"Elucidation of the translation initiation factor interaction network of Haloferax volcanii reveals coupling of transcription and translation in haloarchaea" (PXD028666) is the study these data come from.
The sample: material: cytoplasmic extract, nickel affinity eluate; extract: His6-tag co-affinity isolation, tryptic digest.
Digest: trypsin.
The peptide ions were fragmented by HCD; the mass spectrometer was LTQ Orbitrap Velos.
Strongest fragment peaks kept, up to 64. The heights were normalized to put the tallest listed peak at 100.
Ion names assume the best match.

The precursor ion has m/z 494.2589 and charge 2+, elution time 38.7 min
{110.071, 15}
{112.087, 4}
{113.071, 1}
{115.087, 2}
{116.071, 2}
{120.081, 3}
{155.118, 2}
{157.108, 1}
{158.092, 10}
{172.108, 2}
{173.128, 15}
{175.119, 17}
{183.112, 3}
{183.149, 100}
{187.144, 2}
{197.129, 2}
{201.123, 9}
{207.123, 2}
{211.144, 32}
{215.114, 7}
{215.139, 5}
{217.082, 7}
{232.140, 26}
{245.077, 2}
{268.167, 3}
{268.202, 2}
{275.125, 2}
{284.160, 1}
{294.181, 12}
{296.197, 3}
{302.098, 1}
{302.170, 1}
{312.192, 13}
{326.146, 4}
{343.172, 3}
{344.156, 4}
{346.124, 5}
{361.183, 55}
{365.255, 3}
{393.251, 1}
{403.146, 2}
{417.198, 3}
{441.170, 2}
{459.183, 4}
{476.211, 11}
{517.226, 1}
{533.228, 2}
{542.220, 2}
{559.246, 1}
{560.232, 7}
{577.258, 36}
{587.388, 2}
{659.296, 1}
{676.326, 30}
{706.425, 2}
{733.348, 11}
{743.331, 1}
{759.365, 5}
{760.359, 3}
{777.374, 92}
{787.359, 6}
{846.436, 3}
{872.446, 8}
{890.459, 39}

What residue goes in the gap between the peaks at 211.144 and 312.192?
The gap is 101.048, which matches threonine (T), residue mass 101.048.

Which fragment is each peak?
Imm-R-NH3 at 112.087 | y1-H2O+ at 157.108 | y1-NH3+ at 158.092 | internal TV-CO at 173.128 | y1+ at 175.119 | internal TV-H2O at 183.112 | a2+ at 183.149 | internal LT-CO at 187.144 | internal LT-H2O at 197.129 | internal TV at 201.123 | b2+ at 211.144 | y2-NH3+ at 215.114 | internal LT at 215.139 | internal TD at 217.082 | y2+ at 232.140 | internal DE at 245.077 | internal TVT-H2O at 284.160 | b3-H2O+ at 294.181 | internal DEG at 302.098 | internal TVT at 302.170 | b3+ at 312.192 | y3-H2O+ at 343.172 | y3-NH3+ at 344.156 | internal TDE at 346.124 | y3+ at 361.183 | b4-H2O+ at 393.251 | internal TDEG at 403.146 | internal TVTD at 417.198 | y4-NH3+ at 459.183 | y4+ at 476.211 | y5-H2O+ at 559.246 | y5-NH3+ at 560.232 | y5+ at 577.258 | y6-NH3+ at 659.296 | y6+ at 676.326 | y7-H2O+ at 759.365 | y7+ at 777.374 | y8-H2O+ at 872.446 | y8+ at 890.459

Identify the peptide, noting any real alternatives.
- PLTVTDEGR, probability 0.99